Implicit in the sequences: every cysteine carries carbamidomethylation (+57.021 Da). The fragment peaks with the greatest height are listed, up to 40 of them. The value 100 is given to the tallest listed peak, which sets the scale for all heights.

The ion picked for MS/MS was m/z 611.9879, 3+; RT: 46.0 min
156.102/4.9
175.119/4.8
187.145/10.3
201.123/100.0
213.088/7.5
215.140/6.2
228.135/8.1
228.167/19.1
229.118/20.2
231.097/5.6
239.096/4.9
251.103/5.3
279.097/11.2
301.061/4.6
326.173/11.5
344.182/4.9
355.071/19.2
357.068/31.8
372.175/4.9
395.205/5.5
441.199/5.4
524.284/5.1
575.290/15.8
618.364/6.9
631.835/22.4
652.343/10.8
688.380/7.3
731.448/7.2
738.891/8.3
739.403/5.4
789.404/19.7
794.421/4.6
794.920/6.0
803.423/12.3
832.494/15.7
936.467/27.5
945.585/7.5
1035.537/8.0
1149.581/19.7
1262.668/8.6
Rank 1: DLETIINVFHQYSVR [70%]; else DIETIINVFHQYSVR [30%]
Mass alone cannot separate the I and L versions.
Precursor neutral mass: 1832.942 Da
Peak labels for the leading candidate: 175.119 = y1, 187.145 = internal-TI-CO, 201.123 = a2, 213.088 = internal-ET-H2O, 215.140 = internal-TI, 228.135 = internal-IN, 229.118 = b2, 231.097 = internal-ET, 251.103 = internal-YS, 326.173 = internal-LET-H2O, 344.182 = internal-LET, 395.205 = y6++, 441.199 = b4-H2O, 524.284 = y4, 575.290 = y9++, 631.835 = y10++, 652.343 = y5, 688.380 = y11++, 789.404 = y6, 794.421 = y13-H2O++, 794.920 = y13-NH3++, 803.423 = y13++, 936.467 = y7, 1035.537 = y8, 1149.581 = y9, 1262.668 = y10

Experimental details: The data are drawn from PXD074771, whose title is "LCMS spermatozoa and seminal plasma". The sample analysed here came from Equus caballus. Paired proteomic comparison of seminal plasma and spermatozoa fractions obtained from the same ejaculates of adult stallions. The aim is to compare abundance-based functional specialization between the two semen compartments. Ejaculates separated into seminal plasma and sperm pellet; proteins digested and analysed by Vanquish nanoLC with Orbitrap Exploris 240 in DDA mode; Sequest HT search against horse UniProt proteome, 1% FDR. Recorded for this sample: material: seminal plasma. Digestion protease: trypsin. Fragmentation: HCD.